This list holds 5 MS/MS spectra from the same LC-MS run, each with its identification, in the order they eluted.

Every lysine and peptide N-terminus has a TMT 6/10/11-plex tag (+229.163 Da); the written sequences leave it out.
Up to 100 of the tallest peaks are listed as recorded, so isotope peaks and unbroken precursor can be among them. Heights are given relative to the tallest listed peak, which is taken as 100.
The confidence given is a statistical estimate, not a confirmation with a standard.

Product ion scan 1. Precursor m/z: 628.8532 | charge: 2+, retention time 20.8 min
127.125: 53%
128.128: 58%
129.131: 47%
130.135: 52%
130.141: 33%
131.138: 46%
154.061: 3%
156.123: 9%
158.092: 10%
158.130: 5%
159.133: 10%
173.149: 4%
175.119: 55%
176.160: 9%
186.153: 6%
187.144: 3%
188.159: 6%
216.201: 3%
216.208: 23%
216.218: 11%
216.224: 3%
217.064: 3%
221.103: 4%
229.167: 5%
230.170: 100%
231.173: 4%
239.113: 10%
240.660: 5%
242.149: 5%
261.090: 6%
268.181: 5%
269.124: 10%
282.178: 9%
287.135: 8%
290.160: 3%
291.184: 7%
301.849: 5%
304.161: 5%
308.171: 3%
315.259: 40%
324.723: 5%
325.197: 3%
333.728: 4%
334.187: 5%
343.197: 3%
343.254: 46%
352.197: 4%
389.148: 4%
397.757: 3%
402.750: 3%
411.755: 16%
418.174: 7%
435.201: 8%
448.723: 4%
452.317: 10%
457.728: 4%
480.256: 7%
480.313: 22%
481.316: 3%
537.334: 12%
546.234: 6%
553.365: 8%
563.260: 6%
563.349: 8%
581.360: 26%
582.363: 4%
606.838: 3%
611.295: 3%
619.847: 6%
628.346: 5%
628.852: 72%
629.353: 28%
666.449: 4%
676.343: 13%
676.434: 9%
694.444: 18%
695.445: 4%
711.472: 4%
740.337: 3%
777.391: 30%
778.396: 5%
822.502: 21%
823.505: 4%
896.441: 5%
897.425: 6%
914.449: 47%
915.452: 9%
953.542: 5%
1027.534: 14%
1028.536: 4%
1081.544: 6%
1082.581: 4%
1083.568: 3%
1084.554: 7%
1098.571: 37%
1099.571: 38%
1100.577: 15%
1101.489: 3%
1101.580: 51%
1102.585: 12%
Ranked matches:
1) LHTIQMER: 99%
Residues the ladder does not order: none
Ion assignments: reporter at 127.125, reporter at 128.128, reporter at 129.131, reporter at 130.135, reporter at 130.141, reporter at 131.138, y1-NH3 at 158.092, y1 at 175.119, internal HT-H2O at 221.103, tag ion at 230.170, tag ion M+1 at 231.173, internal HT at 239.113, internal IQ at 242.149, internal ME at 261.090, y2-NH3 at 287.135, y2 at 304.161, a1 at 315.259, internal HTI-H2O at 334.187, internal TIQ at 343.197, b1 at 343.254, internal HTI at 352.197, internal QME at 389.148, b5-H2O^2 at 402.750, b5^2 at 411.755, y3-NH3 at 418.174, y3 at 435.201, y7-H2O^2 at 448.723, a2 at 452.317, y7^2 at 457.728, internal HTIQ at 480.256, b2 at 480.313, b2 M+1 at 481.316, y4-NH3 at 546.234, a3 at 553.365, y4 at 563.260, b3-H2O at 563.349, b3 at 581.360, b3 M+1 at 582.363, precursor-H2O^2 at 619.847, precursor^2 at 628.852, precursor^2 M+1 at 629.353, a4 at 666.449, y5 at 676.343, b4-H2O at 676.434, b4 at 694.444, b4 M+1 at 695.445, y6 at 777.391, y6 M+1 at 778.396, b5 at 822.502, b5 M+1 at 823.505, y7-H2O at 896.441, y7-NH3 at 897.425, y7 at 914.449, y7 M+1 at 915.452, b6 at 953.542, b7 at 1082.581

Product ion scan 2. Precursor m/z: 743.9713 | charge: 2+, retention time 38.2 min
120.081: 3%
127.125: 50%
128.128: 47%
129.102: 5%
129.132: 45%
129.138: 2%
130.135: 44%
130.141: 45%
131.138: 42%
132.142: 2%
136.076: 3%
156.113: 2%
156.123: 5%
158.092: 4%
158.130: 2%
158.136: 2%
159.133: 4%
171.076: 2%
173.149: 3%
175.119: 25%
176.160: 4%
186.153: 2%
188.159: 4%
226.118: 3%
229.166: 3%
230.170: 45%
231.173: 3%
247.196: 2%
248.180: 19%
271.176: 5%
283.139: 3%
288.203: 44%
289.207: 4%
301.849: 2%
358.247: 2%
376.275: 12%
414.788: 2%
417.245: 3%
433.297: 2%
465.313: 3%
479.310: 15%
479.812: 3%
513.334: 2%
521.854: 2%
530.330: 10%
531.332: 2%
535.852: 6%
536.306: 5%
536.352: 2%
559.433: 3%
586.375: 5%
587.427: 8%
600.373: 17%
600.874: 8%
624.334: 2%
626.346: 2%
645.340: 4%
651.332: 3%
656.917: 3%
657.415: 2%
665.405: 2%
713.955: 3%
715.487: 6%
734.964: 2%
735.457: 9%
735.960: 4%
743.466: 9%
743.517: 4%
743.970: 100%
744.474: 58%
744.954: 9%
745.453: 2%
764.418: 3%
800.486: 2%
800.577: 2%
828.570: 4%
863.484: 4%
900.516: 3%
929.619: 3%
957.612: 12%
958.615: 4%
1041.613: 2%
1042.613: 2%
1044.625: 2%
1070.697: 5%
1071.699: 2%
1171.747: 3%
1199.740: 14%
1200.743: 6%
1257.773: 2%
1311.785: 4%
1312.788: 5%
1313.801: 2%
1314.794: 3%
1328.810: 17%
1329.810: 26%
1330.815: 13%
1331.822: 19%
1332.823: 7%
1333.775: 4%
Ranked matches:
1) KQLEIEIR: 99%
Residues the ladder does not order: none
Ion assignments: reporter at 127.125, reporter at 128.128, reporter at 129.132, reporter at 129.138, reporter at 130.135, reporter at 130.141, reporter at 131.138, reporter M+1 at 132.142, y1-NH3 at 158.092, y1 at 175.119, tag ion at 230.170, tag ion M+1 at 231.173, y2-NH3 at 271.176, y2 at 288.203, y2 M+1 at 289.207, y3 at 417.245, b4^2 at 479.310, b4^2 M+1 at 479.812, y4 at 530.330, y4 M+1 at 531.332, b5^2 at 535.852, b5^2 M+1 at 536.352, a1 at 559.433, b1 at 587.427, b6^2 at 600.373, b6^2 M+1 at 600.874, b7^2 at 656.917, b7^2 M+1 at 657.415, b2 at 715.487, precursor-H2O^2 at 734.964, precursor-NH3^2 at 735.457, precursor-NH3^2 M+1 at 735.960, precursor^2 at 743.970, precursor^2 M+1 at 744.474, a3 at 800.577, b3 at 828.570, y7 at 900.516, a4 at 929.619, b4 at 957.612, b4 M+1 at 958.615, b5 at 1070.697, b5 M+1 at 1071.699, a6 at 1171.747, b6 at 1199.740, b6 M+1 at 1200.743

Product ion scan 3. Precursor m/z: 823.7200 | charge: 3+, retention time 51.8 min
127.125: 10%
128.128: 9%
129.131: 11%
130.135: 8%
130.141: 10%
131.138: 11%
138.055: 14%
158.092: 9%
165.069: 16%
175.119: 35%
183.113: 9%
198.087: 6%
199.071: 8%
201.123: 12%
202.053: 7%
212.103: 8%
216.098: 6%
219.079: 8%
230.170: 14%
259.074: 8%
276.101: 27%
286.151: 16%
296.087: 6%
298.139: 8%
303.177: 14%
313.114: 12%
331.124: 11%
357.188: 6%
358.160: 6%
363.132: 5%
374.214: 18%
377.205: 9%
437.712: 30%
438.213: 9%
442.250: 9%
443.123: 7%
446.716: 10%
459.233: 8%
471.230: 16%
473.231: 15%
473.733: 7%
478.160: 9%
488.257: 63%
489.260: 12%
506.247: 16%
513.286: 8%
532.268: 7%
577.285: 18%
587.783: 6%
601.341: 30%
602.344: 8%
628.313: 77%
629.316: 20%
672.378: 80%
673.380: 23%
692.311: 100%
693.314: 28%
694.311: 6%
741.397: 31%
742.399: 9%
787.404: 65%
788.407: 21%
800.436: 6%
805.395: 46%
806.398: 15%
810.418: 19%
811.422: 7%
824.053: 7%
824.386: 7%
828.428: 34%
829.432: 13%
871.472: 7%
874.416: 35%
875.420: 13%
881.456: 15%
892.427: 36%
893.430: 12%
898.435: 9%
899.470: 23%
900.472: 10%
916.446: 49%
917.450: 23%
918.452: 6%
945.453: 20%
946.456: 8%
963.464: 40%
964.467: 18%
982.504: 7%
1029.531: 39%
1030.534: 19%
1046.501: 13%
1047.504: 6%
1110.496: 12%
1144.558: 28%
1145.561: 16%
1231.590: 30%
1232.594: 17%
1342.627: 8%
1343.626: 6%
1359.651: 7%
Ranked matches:
1) M(+15.99)EADISAM(+15.99)QSDLEDAINAQR: 99%
Residues the ladder does not order: none
Ion assignments: reporter at 127.125, reporter at 128.128, reporter at 129.131, reporter at 130.135, reporter at 130.141, reporter at 131.138, y1-NH3 at 158.092, y1 at 175.119, internal IS-H2O at 183.113, internal QS-H2O at 198.087, internal IS at 201.123, internal QS at 216.098, internal AM(+15.99) at 219.079, tag ion at 230.170, internal M(+15.99)Q at 276.101, y2-NH3 at 286.151, y2 at 303.177, internal QSD-H2O at 313.114, internal QSD at 331.124, y3-NH3 at 357.188, internal DLE at 358.160, internal M(+15.99)QS at 363.132, y3 at 374.214, b1 at 377.205, b2-CH4SO at 442.250, y4-NH3 at 471.230, internal M(+15.99)QSD at 478.160, y4 at 488.257, y4 M+1 at 489.260, b2 at 506.247, b3-CH4SO at 513.286, b3 at 577.285, y5 at 601.341, y5 M+1 at 602.344, b4-CH4SO at 628.313, b4-CH4SO M+1 at 629.316, y6 at 672.378, y6 M+1 at 673.380, b4 at 692.311, b4 M+1 at 693.314, b4 M+2 at 694.311, b5-CH4SO at 741.397, b5-CH4SO M+1 at 742.399, y7 at 787.404, y7 M+1 at 788.407, b5 at 805.395, b5 M+1 at 806.398, b6-CH4SO at 828.428, b6-CH4SO M+1 at 829.432, b6-H2O at 874.416, b6-H2O M+1 at 875.420, b6 at 892.427, b6 M+1 at 893.430, y8-H2O at 898.435, b7-CH4SO at 899.470, b7-CH4SO M+1 at 900.472, y8 at 916.446, y8 M+1 at 917.450, y8 M+2 at 918.452, b7-H2O at 945.453, b7-H2O M+1 at 946.456, b7 at 963.464, b7 M+1 at 964.467, y9 at 1029.531, y9 M+1 at 1030.534, b8-CH4SO at 1046.501, b8-CH4SO M+1 at 1047.504, b8 at 1110.496, y10 at 1144.558, y10 M+1 at 1145.561, y11 at 1231.590, y11 M+1 at 1232.594, y12-NH3 at 1342.627, y12-NH3 M+1 at 1343.626, y12 at 1359.651

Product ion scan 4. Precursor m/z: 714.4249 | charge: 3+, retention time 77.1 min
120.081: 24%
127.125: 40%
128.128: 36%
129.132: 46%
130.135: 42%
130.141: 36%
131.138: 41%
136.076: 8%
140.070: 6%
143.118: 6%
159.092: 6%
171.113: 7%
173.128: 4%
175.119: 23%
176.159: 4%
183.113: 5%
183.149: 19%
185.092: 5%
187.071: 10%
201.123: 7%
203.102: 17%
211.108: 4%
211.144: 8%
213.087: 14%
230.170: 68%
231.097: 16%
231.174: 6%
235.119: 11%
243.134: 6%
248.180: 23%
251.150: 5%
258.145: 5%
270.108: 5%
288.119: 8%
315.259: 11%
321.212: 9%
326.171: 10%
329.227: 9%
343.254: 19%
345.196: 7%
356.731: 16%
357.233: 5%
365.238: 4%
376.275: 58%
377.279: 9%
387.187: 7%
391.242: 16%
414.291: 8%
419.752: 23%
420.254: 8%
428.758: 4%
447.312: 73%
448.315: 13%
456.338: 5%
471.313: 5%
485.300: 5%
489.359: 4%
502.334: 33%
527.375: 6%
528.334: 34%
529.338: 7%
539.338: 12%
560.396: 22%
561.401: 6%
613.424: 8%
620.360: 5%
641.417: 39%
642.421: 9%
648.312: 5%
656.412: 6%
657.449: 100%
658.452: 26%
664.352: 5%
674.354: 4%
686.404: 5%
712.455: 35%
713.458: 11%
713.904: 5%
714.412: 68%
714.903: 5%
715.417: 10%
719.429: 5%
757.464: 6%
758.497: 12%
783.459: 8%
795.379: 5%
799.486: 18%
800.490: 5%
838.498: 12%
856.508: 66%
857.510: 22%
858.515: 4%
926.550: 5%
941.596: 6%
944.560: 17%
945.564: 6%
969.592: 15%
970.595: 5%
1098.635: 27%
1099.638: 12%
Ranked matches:
1) IANLASGLEVGETPIAK: 99%
Residues the ladder does not order: G11-E12
Ion assignments: reporter at 127.125, reporter at 128.128, reporter at 129.132, reporter at 130.135, reporter at 130.141, reporter at 131.138, internal GL-CO at 143.118, internal GL at 171.113, internal PI-CO at 183.149, internal GE at 187.071, internal ET-CO at 203.102, internal PI at 211.144, internal ET-H2O at 213.087, tag ion at 230.170, internal ET at 231.097, tag ion M+1 at 231.174, internal LE at 243.134, internal SGL at 258.145, internal GET-H2O at 270.108, internal GET at 288.119, a1 at 315.259, y4^2 at 329.227, b1 at 343.254, y1 at 376.275, y1 M+1 at 377.279, internal SGLE at 387.187, b2 at 414.291, y2 at 447.312, y2 M+1 at 448.315, b3 at 528.334, b3 M+1 at 529.338, y3 at 560.396, y3 M+1 at 561.401, a4 at 613.424, b4 at 641.417, b4 M+1 at 642.421, y4 at 657.449, y4 M+1 at 658.452, b5 at 712.455, b5 M+1 at 713.458, y5 at 758.497, b6 at 799.486, b6 M+1 at 800.490, b7-H2O at 838.498, b7 at 856.508, b7 M+1 at 857.510, b7 M+2 at 858.515, y7-H2O at 926.550, a8 at 941.596, y7 at 944.560, y7 M+1 at 945.564, b8 at 969.592, b8 M+1 at 970.595, b9 at 1098.635, b9 M+1 at 1099.638

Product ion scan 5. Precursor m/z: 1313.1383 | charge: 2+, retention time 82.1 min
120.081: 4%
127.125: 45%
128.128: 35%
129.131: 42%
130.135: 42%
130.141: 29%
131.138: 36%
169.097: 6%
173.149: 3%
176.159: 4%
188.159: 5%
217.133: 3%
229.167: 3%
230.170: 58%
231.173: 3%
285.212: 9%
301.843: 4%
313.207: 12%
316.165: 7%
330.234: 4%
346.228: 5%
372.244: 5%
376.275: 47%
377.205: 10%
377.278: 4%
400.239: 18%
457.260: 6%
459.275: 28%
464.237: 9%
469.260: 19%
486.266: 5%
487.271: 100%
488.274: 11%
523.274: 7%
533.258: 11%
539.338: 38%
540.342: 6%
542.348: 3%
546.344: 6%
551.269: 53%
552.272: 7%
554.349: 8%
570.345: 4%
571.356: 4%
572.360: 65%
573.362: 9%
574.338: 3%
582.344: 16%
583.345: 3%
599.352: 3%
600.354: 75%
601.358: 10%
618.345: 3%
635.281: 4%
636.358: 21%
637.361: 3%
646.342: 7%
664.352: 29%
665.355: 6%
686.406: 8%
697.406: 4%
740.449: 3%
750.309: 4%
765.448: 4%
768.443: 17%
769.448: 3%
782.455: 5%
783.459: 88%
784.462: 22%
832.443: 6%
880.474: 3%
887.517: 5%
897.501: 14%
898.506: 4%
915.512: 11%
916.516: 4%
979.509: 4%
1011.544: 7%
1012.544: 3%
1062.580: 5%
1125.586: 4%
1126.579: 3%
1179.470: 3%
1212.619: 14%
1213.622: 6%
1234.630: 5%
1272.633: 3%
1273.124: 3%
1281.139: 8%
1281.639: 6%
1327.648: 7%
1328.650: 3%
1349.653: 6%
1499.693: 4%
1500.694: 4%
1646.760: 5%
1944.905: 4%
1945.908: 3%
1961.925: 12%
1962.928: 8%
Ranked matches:
1) M(+15.99)SSIPAFFGDDSNNNPFYK: 99%
Residues the ladder does not order: P5-A6, G9-D10
Ion assignments: immonium F at 120.081, reporter at 127.125, reporter at 128.128, reporter at 129.131, reporter at 130.135, reporter at 130.141, reporter at 131.138, tag ion at 230.170, tag ion M+1 at 231.173, internal PAF at 316.165, y1 at 376.275, b1 at 377.205, y1 M+1 at 377.278, b2-CH4SO at 400.239, b2 at 464.237, b3-CH4SO at 487.271, b3-CH4SO M+1 at 488.274, a3 at 523.274, b3-H2O at 533.258, y2 at 539.338, y2 M+1 at 540.342, b3 at 551.269, b3 M+1 at 552.272, b4-CH4SO at 600.354, b4-CH4SO M+1 at 601.358, internal PAFFGD at 635.281, a4 at 636.358, a4 M+1 at 637.361, b4-H2O at 646.342, b4 at 664.352, b4 M+1 at 665.355, y3 at 686.406, b5-CH4SO at 697.406, y4-H2O at 765.448, b6-CH4SO at 768.443, b6-CH4SO M+1 at 769.448, y4 at 783.459, y4 M+1 at 784.462, b6 at 832.443, y5-NH3 at 880.474, y5 at 897.501, y5 M+1 at 898.506, b7-CH4SO at 915.512, b7-CH4SO M+1 at 916.516, b7 at 979.509, y6 at 1011.544, y6 M+1 at 1012.544, b8-CH4SO at 1062.580, y7 at 1125.586, y8 at 1212.619, y8 M+1 at 1213.622, b10-CH4SO at 1234.630, precursor-CH4SO^2 at 1281.139, precursor-CH4SO^2 M+1 at 1281.639, y9 at 1327.648, y9 M+1 at 1328.650, b11-CH4SO at 1349.653, y11 at 1499.693, y11 M+1 at 1500.694, y12 at 1646.760, y15-NH3 at 1944.905, y15-NH3 M+1 at 1945.908, y15 at 1961.925, y15 M+1 at 1962.928

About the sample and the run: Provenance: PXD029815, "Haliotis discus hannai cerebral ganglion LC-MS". The analysed material came from Haliotis discus hannai. The digest was prepared with trypsin. The fragmentation method was HCD, and the measurements were made on LTQ FT.